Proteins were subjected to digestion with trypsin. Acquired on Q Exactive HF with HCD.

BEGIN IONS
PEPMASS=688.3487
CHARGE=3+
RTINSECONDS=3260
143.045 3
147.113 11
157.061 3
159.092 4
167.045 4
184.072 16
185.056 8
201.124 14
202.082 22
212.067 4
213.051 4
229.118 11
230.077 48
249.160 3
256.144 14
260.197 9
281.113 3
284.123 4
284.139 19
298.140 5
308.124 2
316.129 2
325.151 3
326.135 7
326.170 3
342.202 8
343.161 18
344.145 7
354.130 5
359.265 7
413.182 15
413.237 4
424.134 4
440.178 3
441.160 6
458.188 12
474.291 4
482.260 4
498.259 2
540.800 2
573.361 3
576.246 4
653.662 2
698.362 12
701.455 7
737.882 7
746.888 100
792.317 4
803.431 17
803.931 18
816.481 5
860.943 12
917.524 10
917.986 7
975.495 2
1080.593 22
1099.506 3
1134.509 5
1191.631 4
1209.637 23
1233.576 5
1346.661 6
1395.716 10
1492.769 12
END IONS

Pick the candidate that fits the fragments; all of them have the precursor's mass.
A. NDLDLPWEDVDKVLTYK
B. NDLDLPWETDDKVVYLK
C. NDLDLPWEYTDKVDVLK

C
Count the b and y ions that match: 13 for A, 14 for B and 20 for C.

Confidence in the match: very strong, 99%
Peak identities: 147.113 (y1); 260.197 (y2); 359.265 (y3); 474.291 (y4); 573.361 (y5); 701.455 (y6); 816.481 (y7); 917.524 (y8); 1080.593 (y9); 540.800 (y9(2+)); 1209.637 (y10); 1395.716 (y11); 698.362 (y11(2+)); 1492.769 (y12); 746.888 (y12(2+)); 803.431 (y13(2+)); 860.943 (y14(2+)); 230.077 (b2); 343.161 (b3); 458.188 (b4); 1191.631 (y10-H2O); 737.882 (y12-H2O(2+)); 212.067 (b2-H2O); 213.051 (b2-NH3); 325.151 (b3-H2O); 326.135 (b3-NH3); 440.178 (b4-H2O); 441.160 (b4-NH3); 202.082 (a2); 201.124 (DL-CO internal); 229.118 (DL internal); 256.144 (PW-CO internal); 284.139 (PW internal); 316.129 (WE internal); 326.170 (DLP internal); 342.202 (LDL internal); 344.145 (DLD internal); 413.182 (PWE internal); 576.246 (PWEY internal); 792.317 (PWEYTD internal); 159.092 (immonium W); 803.931 (y13(2+) isotope)